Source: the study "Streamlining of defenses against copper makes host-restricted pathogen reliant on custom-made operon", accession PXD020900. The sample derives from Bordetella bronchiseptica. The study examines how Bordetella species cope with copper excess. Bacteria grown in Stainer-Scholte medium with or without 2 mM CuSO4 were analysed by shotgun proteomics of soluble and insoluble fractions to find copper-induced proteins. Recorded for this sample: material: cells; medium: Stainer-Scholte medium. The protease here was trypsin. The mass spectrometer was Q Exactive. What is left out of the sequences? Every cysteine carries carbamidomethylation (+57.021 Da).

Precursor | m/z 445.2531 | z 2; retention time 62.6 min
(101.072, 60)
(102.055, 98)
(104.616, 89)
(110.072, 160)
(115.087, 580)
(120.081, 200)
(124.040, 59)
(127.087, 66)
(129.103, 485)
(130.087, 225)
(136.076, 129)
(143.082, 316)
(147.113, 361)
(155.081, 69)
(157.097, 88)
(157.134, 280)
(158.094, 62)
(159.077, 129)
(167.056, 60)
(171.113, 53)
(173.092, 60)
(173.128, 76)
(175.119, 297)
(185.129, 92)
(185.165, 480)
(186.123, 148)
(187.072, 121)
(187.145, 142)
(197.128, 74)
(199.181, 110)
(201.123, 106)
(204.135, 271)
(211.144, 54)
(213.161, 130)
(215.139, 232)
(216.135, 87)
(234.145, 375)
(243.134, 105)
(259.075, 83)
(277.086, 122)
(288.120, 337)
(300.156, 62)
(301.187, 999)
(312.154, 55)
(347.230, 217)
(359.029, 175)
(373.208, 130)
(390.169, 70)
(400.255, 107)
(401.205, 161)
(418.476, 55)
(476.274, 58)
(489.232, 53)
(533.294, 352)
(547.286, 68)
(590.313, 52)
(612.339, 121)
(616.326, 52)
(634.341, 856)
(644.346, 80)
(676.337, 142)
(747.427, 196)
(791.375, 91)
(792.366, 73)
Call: AAITGELSK, probability 0.99
Mods: none
Precursor mass error: +0.0 ppm
Intensity explained: 43%
Backbone bonds with an ion: 7 of 8
Organism: Bordetella bronchiseptica
Measured neutral mass: 888.492 Da
Stretches of unproven order: none
Marked peaks: 634.341 is y6+, 115.087 is a2+, 129.103 is y1-H2O+, 234.145 is y2+, 147.113 is y1+, 533.294 is y5+, 288.120 is TGE internal, 143.082 is b2+, 130.087 is y1-NH3+, 347.230 is y3+, 747.427 is y7+, 401.205 is ITGE internal, 102.055 is immonium E, 216.135 is y2-H2O+, 300.156 is GEL internal, 476.274 is y4+, 616.326 is y6-H2O+